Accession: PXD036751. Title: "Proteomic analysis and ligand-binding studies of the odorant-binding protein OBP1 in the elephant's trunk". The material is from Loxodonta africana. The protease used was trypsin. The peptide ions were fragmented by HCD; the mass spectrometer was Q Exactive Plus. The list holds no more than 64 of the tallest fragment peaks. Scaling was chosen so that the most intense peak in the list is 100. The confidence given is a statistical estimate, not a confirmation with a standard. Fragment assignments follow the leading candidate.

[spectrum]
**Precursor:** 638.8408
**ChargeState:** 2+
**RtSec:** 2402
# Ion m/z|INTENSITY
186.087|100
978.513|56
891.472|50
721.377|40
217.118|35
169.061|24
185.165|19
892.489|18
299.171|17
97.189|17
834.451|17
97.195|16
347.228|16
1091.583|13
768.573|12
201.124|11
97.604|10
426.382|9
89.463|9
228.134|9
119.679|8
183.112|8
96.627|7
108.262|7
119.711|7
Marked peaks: y3 = 347.228 | y7 = 721.377 | y8 = 834.451 | y9 = 891.472 | y10 = 978.513 | y11 = 1091.583 | b2 = 186.087 | b3 = 299.171 | b2-NH3 = 169.061 | int LS-H2O = 183.112 | int LS = 201.124 | int NL = 228.134
Assignment: ANLSGISSAESLK
Probability: 99%
Molecular formula: C53H93N15O21
Calculated mass: 1275.6670 Da
Explained intensity: 67%
Backbone bonds with an ion: 6 of 12
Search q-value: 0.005
Neutral mass: 1275.667 Da
Termini: one end was not made by the enzyme
Residues the ladder does not order: A1-N2, S7-E10, S11-K13